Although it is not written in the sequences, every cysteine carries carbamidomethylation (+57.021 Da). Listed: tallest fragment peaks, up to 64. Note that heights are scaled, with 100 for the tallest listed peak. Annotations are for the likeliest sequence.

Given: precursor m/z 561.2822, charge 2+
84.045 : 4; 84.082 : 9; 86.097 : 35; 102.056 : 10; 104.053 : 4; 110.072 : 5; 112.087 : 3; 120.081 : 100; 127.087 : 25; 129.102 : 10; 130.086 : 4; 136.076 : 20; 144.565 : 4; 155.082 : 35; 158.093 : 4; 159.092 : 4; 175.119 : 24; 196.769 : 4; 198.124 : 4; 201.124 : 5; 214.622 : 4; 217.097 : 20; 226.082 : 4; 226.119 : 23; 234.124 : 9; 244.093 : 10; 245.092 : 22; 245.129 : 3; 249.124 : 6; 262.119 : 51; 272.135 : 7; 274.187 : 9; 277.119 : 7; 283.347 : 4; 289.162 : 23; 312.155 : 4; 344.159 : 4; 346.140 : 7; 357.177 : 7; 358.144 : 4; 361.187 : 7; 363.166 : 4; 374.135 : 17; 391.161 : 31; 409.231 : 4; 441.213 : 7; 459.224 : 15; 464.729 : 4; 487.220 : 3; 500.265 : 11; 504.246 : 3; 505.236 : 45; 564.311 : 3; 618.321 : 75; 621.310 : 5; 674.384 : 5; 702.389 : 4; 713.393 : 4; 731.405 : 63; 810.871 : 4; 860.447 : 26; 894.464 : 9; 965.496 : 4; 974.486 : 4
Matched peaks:
175.119	y1 +R
289.162	y2 +N
505.236	y4 +SE
618.321	y5 +L
731.405	y6 +I
860.447	y7 +E
974.486	y8 +N
262.119	b2 +FN
391.161	b3 +E
504.246	b4 +I
158.093	y1-NH3
272.135	y2-NH3
713.393	y6-H2O
245.092	b2-NH3
374.135	b3-NH3
487.220	b4-NH3
234.124	a2
363.166	a3
201.124	int. LS
226.082	int. NE-H2O
244.093	int. NE
357.177	int. NEI
84.045	imm. E-H2O
86.097	imm. L/I
102.056	imm. E
112.087	imm. R-NH3
120.081	imm. F
Best match: FNEILSENR, very high
Modifications: none | Calculated monoisotopic mass: 1120.5513 Da | Bonds covered: 7 of 8 | Protein: 5-demethoxyubiquinone hydroxylase, mitochondrial (COQ7, A0A8C4HZ13) | Protein's organism: Dicentrarchus labrax | Measured neutral mass: 1120.550 Da

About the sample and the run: Species of origin: Dicentrarchus labrax. Proteins were cut into peptides with trypsin. For these measurements the instrument was Q Exactive.